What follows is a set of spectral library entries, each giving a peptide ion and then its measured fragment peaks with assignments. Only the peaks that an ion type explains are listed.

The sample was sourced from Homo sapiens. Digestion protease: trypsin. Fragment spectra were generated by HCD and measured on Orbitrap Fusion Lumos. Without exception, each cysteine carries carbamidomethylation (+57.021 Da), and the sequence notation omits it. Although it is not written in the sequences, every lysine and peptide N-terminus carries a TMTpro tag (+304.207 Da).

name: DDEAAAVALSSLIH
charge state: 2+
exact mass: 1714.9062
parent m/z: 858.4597
       m/z  Rel. Int. Annotation
================================
   110.071         24     imm. H
   156.077        100         y1
   269.161         33         y2
   420.241         10         b1
   535.269         14         b2
   664.311         11         b3
   735.347         12         b4
   806.386         34         b5
   877.423         85         b6
   976.492         46         b7
  1047.529         44         b8
  1160.614         16         b9
  1316.660         15     b11-18
  1429.746         12     b12-18
Conf.: firm

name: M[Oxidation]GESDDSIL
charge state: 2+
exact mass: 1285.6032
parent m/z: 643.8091
       m/z  Rel. Int. Annotation
================================
   245.186         11         y2
   300.082         12 int SDD-18
   305.214          7    tag ion
   318.093         16    int SDD
   452.250         50         b1
   509.271         26         b2
   574.315         17      b3-64
   610.318          6         a3
   638.314         63         b3
   661.347          6      b4-64
   707.335          5      b4-18
   725.345         24         b4
   776.374         13      b5-64
   822.361          4      b5-18
   840.372         22         b5
   891.400         30      b6-64
   955.398         44         b6
   978.432         39      b7-64
  1014.435         11         a7
  1024.419        100      b7-18
  1042.430         67         b7
Conf.: firm

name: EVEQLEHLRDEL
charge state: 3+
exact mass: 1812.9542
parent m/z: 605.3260
       m/z  Rel. Int. Annotation
================================
   110.071         25     imm. H
   229.118          6     int VE
   240.097         10  int EQ-18
   243.133          5      y2-18
   249.097          4  int EH-18
   258.108          4     int EQ
   267.108          6     int EH
   305.214          5    tag ion
   380.192          7    int LEH
   391.711         24     y6(2+)
   406.262          5         a1
   434.257         72         b1
   505.330         14         a2
   515.314          4      b2-18
   532.272         27         y4
   533.325         74         b2
   599.652          9   p-17(3+)
   634.372         13         a3
   645.356         44         y5
   662.368        100         b3
   762.431          7         a4
   765.388          4      y6-17
   782.414         76         y6
   790.426         79         b4
   893.446         19      y7-18
   903.510         15         b5
   911.456         73         y7
  1024.541         31         y8
  1025.543         32 y8 isotope
  1032.551         17         b6
  1135.577          9      y9-17
  1136.575         10 y9-17 isotope
  1152.599          8         y9
  1281.643          8        y10
  1282.647         10 y10 isotope
  1380.715          5        y11
  1381.714          7 y11 isotope
Conf.: firm

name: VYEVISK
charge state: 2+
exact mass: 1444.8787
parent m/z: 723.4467
       m/z  Rel. Int. Annotation
================================
   305.214         43    tag ion
   376.287         43         a1
   404.282        100         b1
   451.320         57         y1
   538.352         78         y2
   567.346         28         b2
   651.436         56         y3
   696.388         82         b3
   750.504         34         y4
   767.462         18         a4
   795.456         89         b4
   879.546         22         y5
   908.540         68         b5
   995.569         19         b6
  1042.609         64         y6
Conf.: firm

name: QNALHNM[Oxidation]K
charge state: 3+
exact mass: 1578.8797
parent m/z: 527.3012
       m/z  Rel. Int. Annotation
================================
   110.071         74     imm. H
   224.114          4  int HN-28
   252.109         12     int HN
   305.214         16    tag ion
   393.233         25  y4-64(2+)
   425.232         20     y4(2+)
   433.273         21         b1
   434.751         23     b5(2+)
   451.320         33         y1
   491.772         14     b6(2+)
   505.967         31   p-64(3+)
   534.357         34      y2-64
   547.315         51         b2
   574.313          5     y7(2+)
   590.357         17         a3
   598.356         11         y2
   618.353         96         b3
   648.399         50      y3-64
   695.371         10      y3-17
   703.442         19         a4
   712.396         17         y3
   731.436        100         b4
   785.458         23      y4-64
   840.498          4         a5
   849.458          6         y4
   868.495          9         b5
Conf.: firm